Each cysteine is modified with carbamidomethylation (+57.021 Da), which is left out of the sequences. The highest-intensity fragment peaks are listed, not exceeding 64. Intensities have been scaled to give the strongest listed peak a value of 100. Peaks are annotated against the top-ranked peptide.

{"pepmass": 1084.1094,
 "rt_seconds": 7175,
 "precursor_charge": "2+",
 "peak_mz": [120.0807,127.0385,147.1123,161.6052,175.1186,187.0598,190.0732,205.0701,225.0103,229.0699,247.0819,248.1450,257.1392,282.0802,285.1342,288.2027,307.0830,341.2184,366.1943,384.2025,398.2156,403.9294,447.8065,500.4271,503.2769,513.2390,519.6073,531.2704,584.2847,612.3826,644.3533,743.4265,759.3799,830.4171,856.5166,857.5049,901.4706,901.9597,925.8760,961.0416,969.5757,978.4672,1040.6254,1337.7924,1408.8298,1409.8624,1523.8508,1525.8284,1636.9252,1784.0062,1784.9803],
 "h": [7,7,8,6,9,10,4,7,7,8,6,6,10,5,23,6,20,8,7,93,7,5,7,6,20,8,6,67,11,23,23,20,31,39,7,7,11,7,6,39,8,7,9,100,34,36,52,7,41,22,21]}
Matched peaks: y12 (1337.7924) | b3 (384.2025) | b4 (531.2704) | y14 (1523.8508) | y17^2+ (961.0416) | b7 (830.4171) | y13 (1408.8298) | b6 (759.3799) | int HF (285.1342) | b5 (644.3533) | y5 (612.3826) | y16 (1784.0062) | a4 (503.2769) | y6 (743.4265) | int HF-CO (257.1392) | y9 (1040.6254) | y1 (175.1186) | int IVQ (341.2184) | Imm-F (120.0807) | b3-H2O (366.1943) | int HFI (398.2156)
Assignment: FVHFIDAPSLALIMPIVQR, probability 99%
Modified residues: none | Chemical formula: C103H163N25O24S | Mass error: +0.9 ppm | Cleavages seen: 10 of 18 | Taxon: Homo sapiens | Order not fixed by the main ion series: F1-V2, P8-L10, A11-I13, P15-Q18

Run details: The sample under study is from Homo sapiens. Conditions of this sample: strain: HEK293; material: cells; method: affinity purification LC-MS/MS, Q Exactive. Proteins were digested with trypsin. Fragmentation type: HCD.